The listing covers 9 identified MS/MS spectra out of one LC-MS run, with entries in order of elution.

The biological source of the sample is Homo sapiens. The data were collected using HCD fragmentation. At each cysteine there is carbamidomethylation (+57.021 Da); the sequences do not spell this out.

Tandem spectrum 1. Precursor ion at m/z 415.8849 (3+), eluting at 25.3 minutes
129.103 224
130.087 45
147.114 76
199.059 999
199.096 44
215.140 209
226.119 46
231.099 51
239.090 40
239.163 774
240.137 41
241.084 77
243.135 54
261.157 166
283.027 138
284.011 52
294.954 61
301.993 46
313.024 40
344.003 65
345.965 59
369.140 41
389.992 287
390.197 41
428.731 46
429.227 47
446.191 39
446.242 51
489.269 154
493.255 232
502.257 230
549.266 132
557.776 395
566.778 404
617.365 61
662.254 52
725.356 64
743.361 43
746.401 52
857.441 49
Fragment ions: y1 (147.114) | y2 (261.157) | y3 (390.197) | y4 (489.269) | y5 (617.365) | y6 (746.401) | y8(2+) (502.257) | y9(2+) (566.778) | b2 (243.135) | b7(2+) (428.731) | b8(2+) (493.255) | y1-H2O (129.103) | y1-NH3 (130.087) | y7-NH3 (857.441) | y7-NH3(2+) (429.227) | y9-H2O(2+) (557.776) | a2 (215.140)
Proposed peptides:
  LEEQEKVENK (confidence 99%)

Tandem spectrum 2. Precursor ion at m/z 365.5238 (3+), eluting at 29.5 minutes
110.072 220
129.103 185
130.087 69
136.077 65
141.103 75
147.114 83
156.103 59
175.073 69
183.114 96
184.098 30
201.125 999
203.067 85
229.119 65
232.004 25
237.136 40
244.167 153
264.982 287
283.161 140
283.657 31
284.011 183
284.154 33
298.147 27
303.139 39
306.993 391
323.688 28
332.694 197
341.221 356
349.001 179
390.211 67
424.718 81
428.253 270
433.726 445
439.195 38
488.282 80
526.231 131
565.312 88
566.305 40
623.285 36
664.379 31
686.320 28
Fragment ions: y1 (147.114) | y2 (244.167) | y3 (341.221) | y4 (428.253) | y5 (565.312) | y5(2+) (283.161) | y6 (664.379) | y6(2+) (332.694) | y7(2+) (390.211) | y8(2+) (433.726) | b2 (229.119) | y1-H2O (129.103) | y1-NH3 (130.087) | y6-H2O(2+) (323.688) | y8-H2O(2+) (424.718) | a2 (201.125) | int. SD-CO (175.073) | int. SD (203.067) | int. VH (237.136) | int. SDVH (439.195) | Imm-H (110.072)
Proposed peptides:
  DLSDVHSPPK (confidence 99%)

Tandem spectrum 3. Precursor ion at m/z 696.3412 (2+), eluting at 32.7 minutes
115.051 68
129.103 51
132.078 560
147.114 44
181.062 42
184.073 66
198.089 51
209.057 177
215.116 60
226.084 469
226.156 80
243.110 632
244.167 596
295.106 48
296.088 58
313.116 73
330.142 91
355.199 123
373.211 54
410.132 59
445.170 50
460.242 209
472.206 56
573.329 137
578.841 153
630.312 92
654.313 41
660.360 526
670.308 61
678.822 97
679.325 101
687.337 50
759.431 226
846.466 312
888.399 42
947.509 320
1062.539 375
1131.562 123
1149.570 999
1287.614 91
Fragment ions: y1 (147.114) | y2 (244.167) | y3 (373.211) | y4 (460.242) | y5 (573.329) | y6 (660.360) | y7 (759.431) | y8 (846.466) | y9 (947.509) | y10 (1062.539) | y11 (1149.570) | b2 (243.110) | b3 (330.142) | b4 (445.170) | y1-H2O (129.103) | y2-H2O (226.156) | y3-H2O (355.199) | y11-H2O (1131.562) | y12-H2O(2+) (630.312) | b2-NH3 (226.084) | b3-NH3 (313.116) | a2 (215.116) | prec-H2O(2+) (687.337)
Proposed peptides:
  NQSDTSVSLSEPK (confidence 99%)

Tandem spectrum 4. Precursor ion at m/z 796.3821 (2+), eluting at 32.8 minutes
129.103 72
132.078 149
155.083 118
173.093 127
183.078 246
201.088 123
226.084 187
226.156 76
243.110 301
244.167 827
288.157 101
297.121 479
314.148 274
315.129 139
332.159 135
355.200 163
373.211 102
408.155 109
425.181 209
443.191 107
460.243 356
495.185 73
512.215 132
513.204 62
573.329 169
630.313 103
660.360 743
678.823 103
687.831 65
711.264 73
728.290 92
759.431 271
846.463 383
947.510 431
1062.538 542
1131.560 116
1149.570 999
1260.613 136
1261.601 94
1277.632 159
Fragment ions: y2 (244.167) | y3 (373.211) | y4 (460.243) | y5 (573.329) | y6 (660.360) | y7 (759.431) | y8 (846.463) | y9 (947.510) | y10 (1062.538) | y11 (1149.570) | y12 (1277.632) | b2 (201.088) | b3 (315.129) | b4 (443.191) | y1-H2O (129.103) | y2-H2O (226.156) | y3-H2O (355.200) | y11-H2O (1131.560) | y12-NH3 (1260.613) | y12-H2O(2+) (630.313) | y13-NH3(2+) (687.831) | b2-H2O (183.078) | b3-H2O (297.121) | b4-H2O (425.181) | b5-H2O (512.215) | b7-H2O (728.290) | a2 (173.093) | int. NQ (243.110) | int. TSV (288.157) | int. ANQ (314.148)
Proposed peptides:
  EANQSDTSVSLSEPK (confidence 99%)

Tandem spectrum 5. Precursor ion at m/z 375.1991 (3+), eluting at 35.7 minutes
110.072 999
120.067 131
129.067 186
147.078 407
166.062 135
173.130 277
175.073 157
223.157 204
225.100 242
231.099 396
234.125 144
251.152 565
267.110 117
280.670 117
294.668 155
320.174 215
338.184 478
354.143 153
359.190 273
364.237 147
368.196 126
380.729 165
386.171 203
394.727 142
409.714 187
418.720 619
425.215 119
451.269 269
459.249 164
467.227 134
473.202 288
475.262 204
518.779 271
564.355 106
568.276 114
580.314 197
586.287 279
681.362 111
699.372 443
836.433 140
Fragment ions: y1 (120.067) | y3 (386.171) | y4 (473.202) | y5 (586.287) | y6 (699.372) | y7 (836.433) | y7(2+) (418.720) | y8(2+) (475.262) | y9(2+) (518.779) | b2 (175.073) | b4 (425.215) | y2-H2O (231.099) | y5-H2O (568.276) | y6-H2O (681.362) | y7-H2O(2+) (409.714) | a2 (147.078) | int. LH-CO (223.157) | int. SH (225.100) | int. LH (251.152) | int. HE (267.110) | int. SLH-H2O (320.174) | int. SLH (338.184) | int. SHE (354.143) | int. LHL (364.237) | int. SLHL (451.269) | int. LSHE (467.227) | Imm-H (110.072)
Proposed peptides:
  SSLHLLSHET (confidence 99%)

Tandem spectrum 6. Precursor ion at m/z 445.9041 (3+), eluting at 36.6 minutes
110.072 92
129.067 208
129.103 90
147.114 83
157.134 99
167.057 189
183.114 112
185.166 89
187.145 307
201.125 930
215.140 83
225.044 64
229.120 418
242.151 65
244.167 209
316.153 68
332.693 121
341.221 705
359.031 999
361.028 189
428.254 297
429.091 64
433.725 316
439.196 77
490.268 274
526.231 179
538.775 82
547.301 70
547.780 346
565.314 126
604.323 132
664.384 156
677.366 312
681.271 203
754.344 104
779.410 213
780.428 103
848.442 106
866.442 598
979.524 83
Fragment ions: y1 (147.114) | y2 (244.167) | y3 (341.221) | y4 (428.254) | y5 (565.314) | y6 (664.384) | y6(2+) (332.693) | y7 (779.410) | y8 (866.442) | y8(2+) (433.725) | y9 (979.524) | y9(2+) (490.268) | y10(2+) (547.780) | y11(2+) (604.323) | b2 (129.067) | b3 (242.151) | y1-H2O (129.103) | y5-H2O (547.301) | y10-H2O(2+) (538.775) | int. LS-H2O (183.114) | int. LS (201.125) | int. LD (229.120) | int. DLS (316.153) | int. SDVH (439.196) | Imm-H (110.072)
Proposed peptides:
  GALDLSDVHSPPK (confidence 99%)

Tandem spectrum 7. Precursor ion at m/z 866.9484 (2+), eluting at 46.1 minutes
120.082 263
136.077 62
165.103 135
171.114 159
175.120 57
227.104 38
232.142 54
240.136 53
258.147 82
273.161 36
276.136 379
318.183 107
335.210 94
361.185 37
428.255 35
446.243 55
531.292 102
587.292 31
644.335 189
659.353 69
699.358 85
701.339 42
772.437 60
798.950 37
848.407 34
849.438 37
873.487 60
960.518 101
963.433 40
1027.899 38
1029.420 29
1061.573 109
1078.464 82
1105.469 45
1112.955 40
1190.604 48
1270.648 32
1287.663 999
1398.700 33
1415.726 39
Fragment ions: y1 (175.120) | y2 (232.142) | y3 (361.185) | y5 (531.292) | y6 (659.353) | y7 (772.437) | y8 (873.487) | y9 (960.518) | y10 (1061.573) | y11 (1190.604) | y12 (1287.663) | y12(2+) (644.335) | y13 (1415.726) | b2 (171.114) | b3 (318.183) | b4 (446.243) | y11-NH3(2+) (587.292) | y12-NH3 (1270.648) | y13-NH3 (1398.700) | y13-H2O(2+) (699.358) | int. PE (227.104) | int. FQ (276.136) | Imm-F (120.082)
Proposed peptides:
  AVFQPETSTLQGLEGR (confidence 90%)

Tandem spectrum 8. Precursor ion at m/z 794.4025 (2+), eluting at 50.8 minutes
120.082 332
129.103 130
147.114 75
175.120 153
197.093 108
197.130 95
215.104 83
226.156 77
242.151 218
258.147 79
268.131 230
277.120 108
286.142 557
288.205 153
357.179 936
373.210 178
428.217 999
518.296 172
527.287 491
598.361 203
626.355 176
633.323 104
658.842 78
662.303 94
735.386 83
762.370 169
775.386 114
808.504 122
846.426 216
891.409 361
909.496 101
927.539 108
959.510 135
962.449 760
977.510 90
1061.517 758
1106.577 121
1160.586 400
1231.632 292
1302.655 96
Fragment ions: y1 (175.120) | y2 (288.205) | y4 (518.296) | y5 (633.323) | y6 (762.370) | y7 (891.409) | y8 (962.449) | y9 (1061.517) | y10 (1160.586) | y11 (1231.632) | y12 (1302.655) | b2 (215.104) | b3 (286.142) | b4 (357.179) | b5 (428.217) | b6 (527.287) | b7 (626.355) | b2-H2O (197.093) | b3-H2O (268.131) | a3 (258.147) | a7 (598.361) | int. AAV (242.151)
Proposed peptides:
  [+42.0106]-ATAAAVVAEEDTELR (confidence 99%)

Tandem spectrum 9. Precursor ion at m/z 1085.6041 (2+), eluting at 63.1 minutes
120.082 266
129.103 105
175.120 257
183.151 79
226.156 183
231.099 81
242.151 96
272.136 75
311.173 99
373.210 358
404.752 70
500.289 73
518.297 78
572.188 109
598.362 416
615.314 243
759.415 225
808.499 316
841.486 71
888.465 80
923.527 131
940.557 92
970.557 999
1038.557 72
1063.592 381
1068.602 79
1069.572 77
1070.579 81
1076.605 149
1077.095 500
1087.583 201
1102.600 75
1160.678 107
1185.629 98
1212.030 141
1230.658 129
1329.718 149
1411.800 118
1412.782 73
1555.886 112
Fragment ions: y1 (175.120) | y7 (759.415) | y8 (888.465) | y10 (1102.600) | y11 (1230.658) | y12 (1329.718) | y14 (1555.886) | y17(2+) (970.557) | b2 (231.099) | b4 (500.289) | b5 (615.314) | b7 (841.486) | b8 (940.557) | b9 (1068.602) | b12 (1411.800) | y2-NH3 (272.136) | b8-NH3 (923.527) | prec-H2O(2+) (1076.605) | prec-NH3(2+) (1077.095)
Proposed peptides:
  TELRDLLVQTLENSGVLNR (confidence 99%)